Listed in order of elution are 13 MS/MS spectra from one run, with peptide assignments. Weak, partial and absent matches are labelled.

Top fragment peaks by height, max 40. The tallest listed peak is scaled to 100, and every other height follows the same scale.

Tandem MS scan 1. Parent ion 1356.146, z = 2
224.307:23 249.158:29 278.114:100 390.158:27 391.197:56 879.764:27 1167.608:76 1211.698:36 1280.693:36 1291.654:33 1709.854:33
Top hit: YNLYVDSM[Oxidation]PTDDIPPLTNEQVNR as its M+1 isotope (about even, 60%)
Annotation:
278.114: b2
391.197: b3
1167.608: y10
1280.693: y11

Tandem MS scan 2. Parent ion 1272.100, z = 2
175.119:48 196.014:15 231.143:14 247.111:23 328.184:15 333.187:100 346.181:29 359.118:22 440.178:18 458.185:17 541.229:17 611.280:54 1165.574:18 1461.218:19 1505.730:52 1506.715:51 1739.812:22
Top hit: EDNVM[Oxidation]VVAYPAGDVLVQDYDGTR as its M+1 isotope (highly likely, 90%)
Mods: oxidation on M5
Species: Chlamydomonas reinhardtii
Annotation:
175.119: y1
247.111: internal VM[Oxidation]
328.184: internal DVL
333.187: y3
346.181: internal VM[Oxidation]V
359.118: b3
440.178: b4-H2O
458.185: b4
611.280: y5
1165.574: y10
1505.730: y14
1739.812: y16

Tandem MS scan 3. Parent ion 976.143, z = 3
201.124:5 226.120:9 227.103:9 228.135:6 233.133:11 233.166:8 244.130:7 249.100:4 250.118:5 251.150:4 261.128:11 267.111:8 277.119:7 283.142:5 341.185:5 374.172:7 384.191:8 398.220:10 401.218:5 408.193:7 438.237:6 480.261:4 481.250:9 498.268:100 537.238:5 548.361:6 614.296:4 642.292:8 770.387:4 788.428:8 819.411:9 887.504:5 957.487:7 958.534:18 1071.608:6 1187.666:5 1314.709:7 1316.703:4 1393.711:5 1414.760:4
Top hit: FLHEDKPEFINYIAFSC[Carbamidomethyl]TVDPPER as its M+2 isotope (about even, 55%)
Annotation:
201.124: internal TV
227.103: internal PE
228.135: internal IN
233.166: a2
244.130: internal DK
249.100: internal HE-H2O
251.150: internal LH
267.111: internal HE
277.119: internal EF
341.185: internal DKP
374.172: internal PEF
384.191: y3-NH3
398.220: b3
401.218: y3
480.261: y4-H2O
481.250: y4-NH3
498.268: y4
614.296: a5
642.292: b5
770.387: b6

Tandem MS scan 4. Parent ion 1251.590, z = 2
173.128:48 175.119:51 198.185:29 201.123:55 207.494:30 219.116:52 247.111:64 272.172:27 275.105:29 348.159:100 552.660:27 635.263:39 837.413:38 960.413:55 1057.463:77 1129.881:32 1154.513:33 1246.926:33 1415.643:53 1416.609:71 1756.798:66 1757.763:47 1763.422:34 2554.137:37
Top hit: TVM[Oxidation]VANIGPADWNYDETMSTLR as its M+2 isotope (about even, 55%)
Annotation:
173.128: a2
175.119: y1
201.123: b2
348.159: b3
837.413: y7

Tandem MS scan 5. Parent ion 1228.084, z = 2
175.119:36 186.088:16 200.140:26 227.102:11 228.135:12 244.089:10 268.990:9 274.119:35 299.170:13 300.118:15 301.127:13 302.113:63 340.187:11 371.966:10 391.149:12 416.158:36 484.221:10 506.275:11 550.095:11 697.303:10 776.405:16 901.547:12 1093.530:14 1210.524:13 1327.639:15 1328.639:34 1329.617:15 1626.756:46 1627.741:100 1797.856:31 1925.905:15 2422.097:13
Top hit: DWNIQGLPSDSFSTENGVMVTR as its M+2 isotope (more likely than not, 80%); else DWNIQ[Deamidated]GLPSDSFSTENGVMVTR as its M+1 isotope (less likely, 10%)
Species: Chlamydomonas reinhardtii
Annotation for the first candidate:
175.119: y1
186.088: internal QG
200.140: internal NI-CO
228.135: internal NI
274.119: a2
299.170: internal IQG
300.118: internal PSD
302.113: b2
416.158: b3
506.275: y4
697.303: b6-NH3
776.405: y7
1093.530: y10
1327.639: y12
1328.639: y12 iso1
1626.756: y15

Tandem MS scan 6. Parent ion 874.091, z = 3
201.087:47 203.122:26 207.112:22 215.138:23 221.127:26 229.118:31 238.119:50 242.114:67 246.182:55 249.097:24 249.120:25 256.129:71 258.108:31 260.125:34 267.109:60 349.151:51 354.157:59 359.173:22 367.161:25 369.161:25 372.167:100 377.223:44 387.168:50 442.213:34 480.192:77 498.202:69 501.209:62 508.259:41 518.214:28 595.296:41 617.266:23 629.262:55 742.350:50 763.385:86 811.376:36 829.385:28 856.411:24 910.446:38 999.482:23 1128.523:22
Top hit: AYHEQLSVAEITN[Ammonia-loss]AAFEPASMMVK (more likely than not, 65%)
Annotation:
201.087: internal AE
207.112: a2
215.138: internal IT
238.119: internal PAS-H2O
246.182: y2
249.097: internal HE-H2O
256.129: internal PAS
258.108: internal EQ
267.109: internal HE
354.157: b3-H2O
372.167: b3
377.223: y3
387.168: internal N[Ammonia-loss]AAF
501.209: b4
508.259: y4
518.214: internal PASMM
595.296: y5
629.262: b5
742.350: b6
763.385: y7
811.376: y15++
829.385: b7
856.411: b16-NH3++
910.446: b8-H2O
999.482: b9
1128.523: b10

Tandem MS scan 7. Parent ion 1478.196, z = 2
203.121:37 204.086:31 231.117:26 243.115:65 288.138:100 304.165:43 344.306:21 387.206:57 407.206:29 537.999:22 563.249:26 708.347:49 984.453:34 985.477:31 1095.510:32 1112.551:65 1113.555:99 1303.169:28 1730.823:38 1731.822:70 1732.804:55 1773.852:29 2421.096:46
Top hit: GVMVFPDGGTYVGEFVADKFEGQGQYR as its M+2 isotope (about even, 60%)
Annotation:
288.138: b3
387.206: b4
708.347: y6
984.453: y8
985.477: b19++
1095.510: y9-NH3
1112.551: y9
1113.555: y9 iso1
1730.823: y15
1731.822: y15 iso1

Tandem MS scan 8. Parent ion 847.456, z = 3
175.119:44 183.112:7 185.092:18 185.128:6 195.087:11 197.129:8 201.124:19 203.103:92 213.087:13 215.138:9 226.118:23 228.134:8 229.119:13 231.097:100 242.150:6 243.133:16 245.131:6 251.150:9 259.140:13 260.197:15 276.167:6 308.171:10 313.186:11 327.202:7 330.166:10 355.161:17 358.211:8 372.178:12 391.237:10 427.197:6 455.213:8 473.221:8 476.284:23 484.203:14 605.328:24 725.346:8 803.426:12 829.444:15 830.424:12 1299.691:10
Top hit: TEVETM[Oxidation]LLHGLPQEELQALMLK as its M+1 isotope (about even, 60%)
Annotation:
203.103: a2
213.087: b2-H2O
231.097: b2
260.197: y2
308.171: internal LHG
313.186: internal LQA
330.166: b3
355.161: internal PQE
372.178: internal EEL
391.237: y3
484.203: internal PQEE
725.346: internal PQEELQ
1299.691: y11

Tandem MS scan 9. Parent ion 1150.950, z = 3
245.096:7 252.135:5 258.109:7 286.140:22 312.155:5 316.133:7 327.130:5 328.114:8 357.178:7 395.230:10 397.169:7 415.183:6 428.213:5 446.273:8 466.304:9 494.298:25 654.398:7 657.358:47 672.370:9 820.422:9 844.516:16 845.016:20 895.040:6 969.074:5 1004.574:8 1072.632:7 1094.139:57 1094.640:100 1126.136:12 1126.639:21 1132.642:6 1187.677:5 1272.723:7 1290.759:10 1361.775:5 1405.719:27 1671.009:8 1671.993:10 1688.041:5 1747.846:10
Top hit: VEGLDAAAN[Deamidated]GIADPM[Oxidation]AFTPVLAPVAVLRPETVAR as its M+2 isotope (about even, 50%); else VEGLDAAANGIADPM[Oxidation]AFTPVLAPVAVLRPETVAR as its M+3 isotope (less likely, 5%)
Annotation for the first candidate:
258.109: internal DAA
286.140: b3
316.133: internal PM[Oxidation]A
357.178: internal GLDA
415.183: internal EGLD
446.273: y4
654.398: y12++
672.370: y6
844.516: y16++
845.016: y16++ iso1
895.040: y17++
1094.139: y21-CH4SO++
1094.640: y10-NH3
1126.136: y21++
1126.639: y21++ iso1
1290.759: y12-NH3
1671.009: y16-NH3

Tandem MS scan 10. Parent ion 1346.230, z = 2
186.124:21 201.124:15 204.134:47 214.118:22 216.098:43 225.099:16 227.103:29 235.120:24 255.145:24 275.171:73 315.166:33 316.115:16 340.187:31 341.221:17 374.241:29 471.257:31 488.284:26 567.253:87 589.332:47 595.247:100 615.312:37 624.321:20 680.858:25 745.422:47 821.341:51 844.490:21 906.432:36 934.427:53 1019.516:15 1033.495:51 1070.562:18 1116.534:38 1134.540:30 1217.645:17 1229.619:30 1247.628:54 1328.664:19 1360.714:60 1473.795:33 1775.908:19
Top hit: AAAEDHPEIVTLLLSSGAAVGVTNVAGK as its M+1 isotope (almost certain, 99%)
Mods: none
Species: Chlamydomonas reinhardtii
Annotation:
186.124: a3
201.124: internal VT
204.134: y2
214.118: b3
216.098: internal TN
227.103: internal PE
235.120: internal HP
275.171: y3
315.166: internal VTN
316.115: internal AED
340.187: internal PEI
374.241: y4
471.257: y5-NH3
488.284: y5
567.253: a6
589.332: y6
595.247: b6
745.422: y8
821.341: b8
844.490: y9
906.432: a9
934.427: b9
1033.495: b10
1116.534: b11-H2O
1134.540: b11
1217.645: y14
1229.619: b12-H2O
1247.628: b12
1360.714: b13
1473.795: b14
1775.908: b18

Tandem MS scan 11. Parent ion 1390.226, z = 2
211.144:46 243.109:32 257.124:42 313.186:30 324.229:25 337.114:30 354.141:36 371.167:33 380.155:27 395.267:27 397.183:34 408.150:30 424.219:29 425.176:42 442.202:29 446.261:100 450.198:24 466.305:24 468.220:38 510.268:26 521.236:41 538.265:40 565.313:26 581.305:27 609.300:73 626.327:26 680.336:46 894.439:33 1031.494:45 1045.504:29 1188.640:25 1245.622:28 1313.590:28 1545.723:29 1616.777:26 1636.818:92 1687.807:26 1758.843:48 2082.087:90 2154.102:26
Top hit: ANQGALAAPLIAAAGQDLTHWFDPTTK as its M+1 isotope (highly likely, 85%)
Mods: none
Species: Chlamydomonas reinhardtii
Annotation:
211.144: internal PL
243.109: internal NQ
257.124: internal QGA
313.186: internal GALA
324.229: internal PLI
354.141: b4-NH3
371.167: b4
395.267: internal APLI
425.176: b5-NH3
442.202: b5
446.261: y4
466.305: internal PLIAA
538.265: b6-NH3
609.300: b7-NH3
626.327: b7
680.336: b8-NH3
894.439: y7
1031.494: y8
1245.622: y10
1545.723: y13
1616.777: y14
1687.807: y15
1758.843: y16
2082.087: y19

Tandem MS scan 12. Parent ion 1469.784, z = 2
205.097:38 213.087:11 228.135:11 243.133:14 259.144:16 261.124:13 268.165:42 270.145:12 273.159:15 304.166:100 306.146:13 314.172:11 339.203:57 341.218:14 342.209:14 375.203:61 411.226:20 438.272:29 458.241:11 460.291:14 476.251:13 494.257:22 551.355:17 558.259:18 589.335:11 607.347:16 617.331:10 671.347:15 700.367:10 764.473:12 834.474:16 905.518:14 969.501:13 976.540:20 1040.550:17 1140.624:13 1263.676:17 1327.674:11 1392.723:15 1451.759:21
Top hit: GFVALETPAVAVLNVEGMVAANLLM[Oxidation]YTK as its M+1 isotope (more likely than not, 75%); else GFVALETPAVAVLN[Deamidated]VEGMVAANLLM[Oxidation]YTK (less likely, 10%)
Annotation for the first candidate:
205.097: b2
268.165: internal PAV
270.145: internal TPA
304.166: b3
314.172: internal ALE
339.203: internal PAVA
341.218: internal NLL
375.203: b4
411.226: y3
438.272: internal PAVAV
551.355: internal PAVAVL
558.259: y4
589.335: a6
607.347: y5-CH4SO
617.331: b6
671.347: y5
700.367: b7-H2O
834.474: y7-CH4SO
969.501: y8
1040.550: y9
1263.676: y12-CH4SO
1327.674: y12
1392.723: y13-CH4SO

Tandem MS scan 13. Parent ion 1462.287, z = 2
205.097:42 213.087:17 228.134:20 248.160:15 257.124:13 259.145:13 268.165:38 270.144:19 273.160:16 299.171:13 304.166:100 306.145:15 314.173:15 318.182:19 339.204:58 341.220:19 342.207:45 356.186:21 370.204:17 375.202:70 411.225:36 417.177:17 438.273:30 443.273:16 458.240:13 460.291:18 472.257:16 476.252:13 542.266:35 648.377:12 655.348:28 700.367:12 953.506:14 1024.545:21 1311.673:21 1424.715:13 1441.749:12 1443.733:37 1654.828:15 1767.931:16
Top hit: GFVALETPAVAVLN[Deamidated]VEGMVAANLLMYTK as its M+1 isotope (more likely than not, 75%); else GFVALETPAVAVLNVEGMVAANLLMYTK as its M+2 isotope (less likely, 15%)
Annotation for the first candidate:
205.097: b2
228.134: internal NL
248.160: y2
257.124: internal AAN
268.165: internal PAV
270.144: internal TPA
299.171: internal ANL
304.166: b3
314.173: internal ALE
318.182: internal FVA
339.204: internal PAVA
341.220: internal NLL
375.202: b4
411.225: y3
417.177: internal VEGM
438.273: internal PAVAV
472.257: internal NLLM
542.266: y4
655.348: y5
700.367: b7-H2O
953.506: y8
1024.545: y9
1311.673: y12
1654.828: y15
1767.931: y16

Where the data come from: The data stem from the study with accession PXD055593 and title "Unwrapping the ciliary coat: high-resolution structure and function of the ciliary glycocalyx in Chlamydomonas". The sample was sourced from Chlamydomonas reinhardtii. The study characterises the ciliary glycocalyx of Chlamydomonas reinhardtii, whose main component is the mucin-like glycoprotein FMG1B, using cryo-EM, cryo-ET and proteomics, and compares wild type with fmg1b and fmg1a-fmg1b mutants. The runs deposited here are in-source CID LC-MS/MS analyses of isolated cilia from the wild-type strain, used to identify N-glycosites of FMG1B. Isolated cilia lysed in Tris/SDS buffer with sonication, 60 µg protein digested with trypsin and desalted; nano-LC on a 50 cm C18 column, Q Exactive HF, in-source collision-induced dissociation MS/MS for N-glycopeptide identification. Sample details: strain: M32; genotype: wild type; material: isolated cilia. The sample was digested using trypsin. MS instrument: Q Exactive HF | fragmentation: HCD.